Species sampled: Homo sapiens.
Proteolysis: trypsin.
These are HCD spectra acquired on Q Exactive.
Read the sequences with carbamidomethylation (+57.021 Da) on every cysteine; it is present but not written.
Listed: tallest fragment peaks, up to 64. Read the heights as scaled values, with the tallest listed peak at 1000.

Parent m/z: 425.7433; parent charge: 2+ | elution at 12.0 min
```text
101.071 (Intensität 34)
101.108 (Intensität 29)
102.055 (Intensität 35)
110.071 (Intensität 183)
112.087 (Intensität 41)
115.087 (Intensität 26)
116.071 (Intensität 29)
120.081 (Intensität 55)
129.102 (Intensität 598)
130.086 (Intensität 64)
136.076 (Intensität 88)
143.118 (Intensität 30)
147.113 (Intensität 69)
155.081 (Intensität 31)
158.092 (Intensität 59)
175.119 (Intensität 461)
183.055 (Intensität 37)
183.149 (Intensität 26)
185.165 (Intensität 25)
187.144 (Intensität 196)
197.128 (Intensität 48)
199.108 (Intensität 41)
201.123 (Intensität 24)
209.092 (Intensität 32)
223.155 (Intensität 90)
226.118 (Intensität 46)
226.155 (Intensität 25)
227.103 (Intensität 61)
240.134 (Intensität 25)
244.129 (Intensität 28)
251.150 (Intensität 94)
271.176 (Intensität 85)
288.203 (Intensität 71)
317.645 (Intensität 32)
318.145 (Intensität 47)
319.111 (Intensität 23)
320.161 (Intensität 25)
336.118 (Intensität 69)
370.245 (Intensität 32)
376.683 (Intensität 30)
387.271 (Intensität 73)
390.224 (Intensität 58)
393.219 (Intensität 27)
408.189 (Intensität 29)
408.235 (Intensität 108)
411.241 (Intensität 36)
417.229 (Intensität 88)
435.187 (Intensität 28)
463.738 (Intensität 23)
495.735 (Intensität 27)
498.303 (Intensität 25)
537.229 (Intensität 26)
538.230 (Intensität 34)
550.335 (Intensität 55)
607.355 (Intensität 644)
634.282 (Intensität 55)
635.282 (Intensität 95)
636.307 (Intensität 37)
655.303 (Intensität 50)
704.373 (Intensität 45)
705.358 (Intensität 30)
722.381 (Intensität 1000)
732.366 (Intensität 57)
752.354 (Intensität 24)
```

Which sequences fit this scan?
KDGYVLR - high

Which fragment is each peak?
101.108 a1; 112.087 imm(R-NH3); 136.076 imm(Y); 158.092 y1-NH3; 175.119 y1; 226.118 b2-H2O; 227.103 b2-NH3; 244.129 b2; 271.176 y2-NH3; 288.203 y2; 320.161 int. GYV; 336.118 int. DGY; 370.245 y3-NH3; 387.271 y3; 417.229 precursor-NH3++; 435.187 int. DGYV; 550.335 y4; 607.355 y5; 704.373 y6-H2O; 705.358 y6-NH3; 722.381 y6

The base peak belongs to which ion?
The peak at m/z 722.381 belongs to y6, i.e. the last 6 residues (DGYVLR), charge 1+.

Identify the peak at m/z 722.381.
For m/z 722.381, the assignment is y6: the last 6 residues (DGYVLR), charge 1+.